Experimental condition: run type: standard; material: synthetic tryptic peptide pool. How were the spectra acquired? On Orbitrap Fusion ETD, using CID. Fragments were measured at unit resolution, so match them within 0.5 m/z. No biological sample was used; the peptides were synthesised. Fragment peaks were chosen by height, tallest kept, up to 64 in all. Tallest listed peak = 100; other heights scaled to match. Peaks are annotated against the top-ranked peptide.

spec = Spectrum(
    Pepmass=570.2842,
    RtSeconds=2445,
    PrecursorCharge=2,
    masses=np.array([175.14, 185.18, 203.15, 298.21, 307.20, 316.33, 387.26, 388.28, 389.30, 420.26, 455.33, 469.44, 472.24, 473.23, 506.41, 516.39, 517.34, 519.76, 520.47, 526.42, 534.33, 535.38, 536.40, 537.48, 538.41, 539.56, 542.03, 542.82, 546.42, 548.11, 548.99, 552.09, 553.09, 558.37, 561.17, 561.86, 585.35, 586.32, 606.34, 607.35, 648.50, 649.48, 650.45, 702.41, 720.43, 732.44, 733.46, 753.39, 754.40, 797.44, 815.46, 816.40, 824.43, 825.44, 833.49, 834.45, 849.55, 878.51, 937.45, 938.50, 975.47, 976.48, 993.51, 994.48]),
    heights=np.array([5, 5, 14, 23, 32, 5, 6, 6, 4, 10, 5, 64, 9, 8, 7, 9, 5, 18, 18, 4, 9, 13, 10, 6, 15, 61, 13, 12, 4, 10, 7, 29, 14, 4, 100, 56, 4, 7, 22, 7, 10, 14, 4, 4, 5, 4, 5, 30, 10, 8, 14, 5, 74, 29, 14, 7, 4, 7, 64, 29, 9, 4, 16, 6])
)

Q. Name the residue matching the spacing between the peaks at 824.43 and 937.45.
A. The step is 113.02; leucine or isoleucine (L/I) has residue mass 113.08 and matches it.

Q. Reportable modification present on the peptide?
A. Yes, the peptide is modified: oxidation on M5 and carbamidomethylation on C8.

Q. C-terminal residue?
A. That is lysine (K).

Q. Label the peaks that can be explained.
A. 561.17 [p-H2O++], 824.43 [y6], 469.44 [y7++], 937.45 [y7], 307.20 [y2], 753.39 [y5], 938.50 [y7 13C], 825.44 [y6 13C], 298.21 [b3-H2O], 606.34 [y4], 519.76 [y8++], 993.51 [b8], 203.15 [b2], 833.49 [b7], 815.46 [b7-H2O], 420.26 [y3], 754.40 [y5 13C], 534.33 [b5], 975.47 [b8-H2O], 607.35 [y4 13C], 834.45 [b7 13C], 994.48 [b8 13C], 387.26 [b4], 816.40 [b7-H2O 13C], 720.43 [b6], 175.14 [a2], 316.33 [b3], 185.18 [b2-H2O], 702.41 [b6-H2O]

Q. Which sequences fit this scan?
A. TTIAM(+15.99)WLC(+57.02)K [0.99]